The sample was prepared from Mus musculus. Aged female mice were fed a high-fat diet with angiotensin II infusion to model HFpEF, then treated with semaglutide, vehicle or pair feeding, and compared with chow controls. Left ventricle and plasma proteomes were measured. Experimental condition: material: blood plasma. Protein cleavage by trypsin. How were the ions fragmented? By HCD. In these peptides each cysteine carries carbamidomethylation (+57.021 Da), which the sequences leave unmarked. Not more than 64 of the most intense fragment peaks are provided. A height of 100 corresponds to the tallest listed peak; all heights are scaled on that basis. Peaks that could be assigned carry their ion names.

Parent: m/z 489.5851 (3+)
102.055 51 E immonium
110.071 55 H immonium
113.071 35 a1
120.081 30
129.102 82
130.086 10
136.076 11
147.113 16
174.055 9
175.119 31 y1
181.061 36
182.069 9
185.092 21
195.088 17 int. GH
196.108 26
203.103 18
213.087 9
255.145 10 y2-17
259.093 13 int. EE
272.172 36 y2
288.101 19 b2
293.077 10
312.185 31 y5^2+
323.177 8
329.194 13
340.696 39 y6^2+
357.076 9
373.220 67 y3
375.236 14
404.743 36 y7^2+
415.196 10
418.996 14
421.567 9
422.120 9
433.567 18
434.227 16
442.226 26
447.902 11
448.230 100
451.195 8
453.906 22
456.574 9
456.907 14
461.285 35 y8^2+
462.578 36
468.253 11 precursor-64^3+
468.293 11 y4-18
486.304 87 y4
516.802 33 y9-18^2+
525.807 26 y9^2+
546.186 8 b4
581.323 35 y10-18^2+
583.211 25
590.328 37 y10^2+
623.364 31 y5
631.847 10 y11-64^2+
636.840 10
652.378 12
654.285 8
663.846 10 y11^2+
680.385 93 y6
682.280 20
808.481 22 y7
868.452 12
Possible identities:
* [Delta:H(2)C(2)]-NM[Oxidation]EELKGHLTPR	fairly high
Mods: an acetaldehyde adduct on the N-terminus and oxidation on M2 | Matched intensity: 55% | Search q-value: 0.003 | Protein: Apolipoprotein A-IV (Apoa4, P06728) | Organism: Mus musculus | Neutral mass: 1465.733 Da